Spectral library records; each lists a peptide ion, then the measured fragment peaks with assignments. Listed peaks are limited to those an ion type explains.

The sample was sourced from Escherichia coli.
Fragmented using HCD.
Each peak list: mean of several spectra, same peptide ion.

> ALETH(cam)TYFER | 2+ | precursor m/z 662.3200
(120.0815,14) = imm. F / (136.0761,11) = imm. Y /
(157.1340,100) = a2 / (158.0936,13) = y1-NH3 /
(175.1194,81) = y1 / (185.1288,54) = b2 /
(304.1620,17) = y2 / (314.1721,12) = b3 /
(446.2100,20) = y6-H2O^2 / (451.2281,13) = y3 /
(455.2161,33) = y6^2 / (496.7311,12) = y7-H2O^2 /
(505.7391,24) = y7^2 / (561.2545,12) = y8-H2O^2 /
(570.2620,11) = y8^2 / (581.3021,11) = a5 /
(609.2975,8) = b5 / (614.2946,29) = y4 /
(626.8040,10) = y9^2 / (653.3150,8) = parent-H2O^2 /
(653.8128,13) = parent-NH3^2 / (697.3257,10) = y5-H2O /
(715.3422,64) = y5 / (909.4229,32) = y6 /
(1010.4791,27) = y7 / (1139.5129,22) = y8
Chance of being right: 0.99